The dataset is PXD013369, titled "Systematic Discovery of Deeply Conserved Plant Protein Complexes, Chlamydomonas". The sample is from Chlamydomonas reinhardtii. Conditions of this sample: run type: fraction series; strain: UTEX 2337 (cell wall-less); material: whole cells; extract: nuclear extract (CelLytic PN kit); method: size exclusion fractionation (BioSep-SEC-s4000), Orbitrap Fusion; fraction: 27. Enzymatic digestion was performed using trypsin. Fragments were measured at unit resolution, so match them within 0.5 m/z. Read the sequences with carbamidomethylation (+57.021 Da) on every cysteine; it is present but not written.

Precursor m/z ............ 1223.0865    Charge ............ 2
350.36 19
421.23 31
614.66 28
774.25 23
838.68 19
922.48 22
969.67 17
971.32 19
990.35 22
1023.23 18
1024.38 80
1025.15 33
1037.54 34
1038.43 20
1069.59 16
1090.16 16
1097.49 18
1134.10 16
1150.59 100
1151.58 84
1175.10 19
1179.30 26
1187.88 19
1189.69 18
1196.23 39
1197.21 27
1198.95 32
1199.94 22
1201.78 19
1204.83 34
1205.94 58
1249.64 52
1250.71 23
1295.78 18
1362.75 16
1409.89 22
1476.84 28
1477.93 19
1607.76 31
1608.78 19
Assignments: y8 (922.48), b8 (969.67), y9 (1037.54), y9 13C (1038.43), y10 (1150.59), y10 13C (1151.58), y11 (1249.64), y11 13C (1250.71), b11 (1295.78), y12 (1362.75), y13 (1476.84), y13 13C (1477.93), y14 (1607.76), y14 13C (1608.78)
Potential peptides:
1. IIGFDEYMNLVLDEAEEVSMK | good, 90%
Calculated mass: 2444.1491 Da
Bonds covered: 7 of 20
From protein: Small nuclear ribonucleoprotein E (CHLRE_08g385200v5, A8IYZ2)
Taxon: Chlamydomonas reinhardtii
Neutral mass: 2444.158 Da